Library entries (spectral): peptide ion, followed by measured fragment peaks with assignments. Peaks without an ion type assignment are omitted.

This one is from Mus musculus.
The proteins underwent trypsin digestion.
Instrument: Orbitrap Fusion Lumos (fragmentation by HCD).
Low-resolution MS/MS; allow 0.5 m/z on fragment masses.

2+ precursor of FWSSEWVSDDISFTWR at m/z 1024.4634
* <159.07, 38> <Imm-W>
* <175.11, 75> <y(1)>
* <306.22, 46> <a(2)>
* <316.13, 10> <b(2)-H2O>
* <334.18, 41> <b(2)>
* <343.27, 9> <y(2)-H2O>
* <361.22, 6> <y(2)>
* <403.13, 11> <b(3)-H2O>
* <421.27, 10> <b(3)>
* <445.28, 9> <y(3)-NH3>
* <462.25, 14> <y(3)>
* <490.20, 16> <b(4)-H2O>
* <592.38, 5> <y(4)-NH3>
* <609.32, 9> <y(4)>
* <619.29, 6> <b(5)-H2O>
* <637.35, 7> <b(5)>
* <696.46, 20> <y(5)>
* <697.40, 6> <y(5) isotope>
* <795.42, 5> <a(6)>
* <809.46, 35> <y(6)>
* <810.44, 17> <y(6) isotope>
* <823.45, 5> <b(6)>
* <922.49, 5> <b(7)>
* <924.58, 25> <y(7)>
* <925.50, 9> <y(7) isotope>
* <1039.55, 18> <y(8)>
* <1040.64, 9> <y(8) isotope>
* <1126.56, 100> <y(9)>
* <1127.61, 58> <y(9) isotope>
* <1207.70, 4> <y(10)-H2O>
* <1225.67, 63> <y(10)>
* <1226.63, 40> <y(10) isotope>
* <1411.71, 41> <y(11)>
* <1412.78, 37> <y(11) isotope>
* <1540.76, 9> <y(12)>
* <1541.82, 6> <y(12) isotope>
* <1627.86, 9> <y(13)>
* <1628.89, 7> <y(13) isotope>
* <1714.87, 11> <y(14)>
* <1715.93, 11> <y(14) isotope>
Reliability: firm, 99%

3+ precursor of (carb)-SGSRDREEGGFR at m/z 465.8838
* <131.03, 6> <b(1)>
* <175.07, 8> <y(1)>
* <379.19, 6> <y(3)>
* <425.90, 100> <y(7)++>
* <436.18, 18> <y(4)>
* <483.36, 28> <y(8)++>
* <546.27, 20> <b(5)>
* <565.27, 14> <y(5)>
* <694.35, 8> <y(6)>
* <695.41, 5> <y(6) isotope>
Reliability: good, 85%